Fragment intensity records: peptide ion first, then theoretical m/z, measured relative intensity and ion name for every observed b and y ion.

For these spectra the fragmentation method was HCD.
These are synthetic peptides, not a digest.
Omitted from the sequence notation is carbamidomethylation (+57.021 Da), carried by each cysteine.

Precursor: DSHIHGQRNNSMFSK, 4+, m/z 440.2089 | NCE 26
147.113 33 y1
203.066 11 b2
234.145 24 y2
295.638 21 b5^2
340.125 14 b3
381.213 45 y3
387.183 6 b10^3
390.189 13 y10^3
414.189 11 y7^2
416.194 51 b11^3
435.875 22 y11^3
453.209 5 b4
473.570 37 y12^3
512.254 14 y4
519.256 100 y13^3
523.250 7 b9^2
548.267 31 y14^3
556.269 12 y9^2
580.271 24 b10^2
584.780 96 y10^2
590.268 5 b5
623.787 46 b11^2
653.309 28 y11^2
689.307 44 b12^2
709.852 14 y12^2
762.842 14 b13^2

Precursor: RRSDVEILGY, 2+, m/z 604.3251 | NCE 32
182.081 21 y1
239.103 20 y2
307.672 4 b5^2
313.210 5 b2
352.187 9 y3
372.193 100 b6^2
428.735 54 b7^2
465.271 2 y4
485.277 54 b8^2
513.788 32 b9^2
515.268 18 b4
614.337 3 b5
693.382 2 y6
743.379 12 b6
856.464 9 b7
969.548 4 b8
1026.569 3 b9
1051.542 1 y9

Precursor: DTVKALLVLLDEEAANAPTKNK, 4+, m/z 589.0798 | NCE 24
147.113 1 y1
217.082 2 b2
261.156 2 y2
294.179 1 y5^2
314.687 1 b6^2
316.150 1 b3
329.698 1 y6^2
371.229 3 b7^2
386.719 1 y7^2
389.251 1 y3
391.535 1 y11^3
420.763 9 b8^2
422.238 2 y8^2
429.877 1 y12^3
444.245 1 b4
457.756 5 y9^2
467.572 11 y13^3
477.305 13 b9^2
505.267 13 y14^3
515.282 1 b5
522.278 10 y10^2
533.847 3 b10^2
538.290 3 y15^3
586.799 16 y11^2
591.361 1 b11^2
628.366 11 b6
644.312 100 y12^2
658.388 2 y6
680.056 1 y19^3
700.854 86 y13^2
713.079 2 y20^3
741.451 34 b7
757.396 54 y14^2
772.431 2 y7
806.931 9 y15^2
840.519 42 b8
843.468 2 y8
863.473 1 y16^2
914.505 2 y9
953.603 16 b9
1043.548 1 y10
1066.687 1 b10

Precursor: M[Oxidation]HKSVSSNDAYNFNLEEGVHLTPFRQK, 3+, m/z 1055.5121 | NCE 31
147.113 13 y1
285.102 90 b2
413.197 48 b3
500.229 21 b4
513.796 27 y8^2
537.238 12 b10^2
591.841 23 y10^2
599.297 20 b5
618.769 13 b11^2
656.362 11 y11^2
675.394 100 y5
675.791 10 b12^2
749.325 10 b13^2
776.441 75 y6
806.346 20 b14^2
889.525 47 y7
907.981 12 y15^2
965.003 21 y16^2
1002.431 16 b9
1026.584 55 y8
1046.534 59 y17^2
1082.053 20 y18^2
1138.505 13 b20^2
1182.674 30 y10
1240.104 15 y21^2
1283.620 44 y22^2
1311.717 19 y11
1333.154 14 y23^2
1376.670 70 y24^2
1440.717 68 y25^2
1440.759 68 y12
1667.886 20 y14

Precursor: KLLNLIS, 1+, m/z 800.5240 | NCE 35
219.134 9 y2
242.186 33 b2
332.218 3 y3
355.270 85 b3
446.261 2 y4
469.313 34 b4
582.397 100 b5
695.481 63 b6

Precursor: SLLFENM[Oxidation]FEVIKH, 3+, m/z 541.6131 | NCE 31
156.077 100 y1
201.123 95 b2
284.172 30 y2
314.207 16 b3
397.256 15 y3
460.239 3 y7^2
461.276 2 b4
496.324 14 y4
517.260 24 y8^2
581.782 37 y9^2
625.367 12 y5
655.316 89 y10^2
704.361 3 b6
711.858 69 y11^2
772.435 18 y6
919.471 6 y7
998.465 2 b8
1033.514 14 y8
1162.556 11 y9

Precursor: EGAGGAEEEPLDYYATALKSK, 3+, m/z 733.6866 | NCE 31
147.113 11 y1
187.071 33 b2
234.145 22 y2
258.108 16 b3
315.130 14 b4
359.727 3 y7^2
362.240 23 y3
441.258 5 y8^2
443.188 7 b6
475.324 15 y4
522.790 6 y9^2
546.361 18 y5
572.231 4 b7
580.303 10 y10^2
636.845 4 y11^2
647.409 33 y6
685.372 100 y12^2
701.274 6 b8
718.446 52 y7
749.893 16 y13^2
814.414 20 y14^2
830.316 18 b9
878.936 20 y15^2
881.509 31 y8
914.454 9 y16^2
942.965 14 y17^2
971.476 13 y18^2
1044.572 24 y9
1155.480 8 b12
1159.599 27 y10
1272.683 6 y11
1318.543 4 b13
1369.736 38 y12
1498.779 7 y13

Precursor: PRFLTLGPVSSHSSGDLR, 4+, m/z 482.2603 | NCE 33
175.119 10 y1
201.118 2 b3^2
254.161 10 b2
257.660 2 b4^2
288.203 100 y2
308.184 6 b5^2
364.726 2 b6^2
381.191 16 y11^3
386.191 13 y7^2
393.237 2 b7^2
400.199 1 y12^3
401.230 9 b3
403.230 1 y3
429.707 7 y8^2
460.251 5 y4
473.223 34 y9^2
514.314 18 b4
522.757 23 y10^2
547.283 14 y5
571.283 17 y11^2
599.794 33 y12^2
610.327 1 y17^3
615.361 50 b5
634.315 34 y6
728.445 10 b6
771.374 14 y7
785.467 22 b7
858.406 13 y8
945.438 26 y9
1044.507 5 y10

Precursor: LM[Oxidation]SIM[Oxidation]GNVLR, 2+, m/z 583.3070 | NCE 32
175.119 14 y1
261.127 29 b2
288.203 9 y2
348.159 22 b3
353.189 5 y6^2
387.271 4 y3
409.731 4 y7^2
453.247 3 y8^2
461.243 2 b4
501.314 4 y4
526.765 8 y9^2
558.336 38 y5
608.278 1 b5
705.371 50 y6
818.455 18 y7
878.411 1 b8
905.487 100 y8
1052.523 3 y9

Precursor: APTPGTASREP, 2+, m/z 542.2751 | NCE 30
116.071 2 y1
169.097 24 b2
270.145 30 b3
407.706 77 y8^2
458.230 16 y9^2
484.743 3 b10^2
488.246 4 y4
506.757 7 y10^2
559.283 7 y5
660.331 8 y6
717.353 17 y7
814.405 100 y8
915.453 26 y9
1012.506 1 y10

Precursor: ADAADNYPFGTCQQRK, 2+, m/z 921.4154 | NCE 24
258.108 9 b3
303.214 3 y2
431.272 3 y3
444.173 4 b5
558.215 6 b6
559.331 2 y4
561.280 7 y9^2
642.811 7 y10^2
699.833 52 y11^2
719.362 5 y5
721.279 28 b7
757.346 9 y12^2
792.865 14 y13^2
820.409 5 y6
828.383 85 y14^2
848.363 4 b15^2
877.431 17 y7
885.897 2 y15^2
965.400 3 b9
1024.499 4 y8
1121.552 100 y9
1284.615 9 y10
1398.658 7 y11
1513.685 6 y12

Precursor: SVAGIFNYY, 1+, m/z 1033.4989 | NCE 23
182.081 1 y1
187.108 1 b2
258.145 2 b3
315.166 24 b4
345.145 22 y2
428.250 46 b5
459.187 12 y3
575.319 35 b6
606.256 69 y4
689.362 36 b7
719.340 6 y5
776.361 15 y6
847.398 45 y7
852.425 100 b8
946.467 1 y8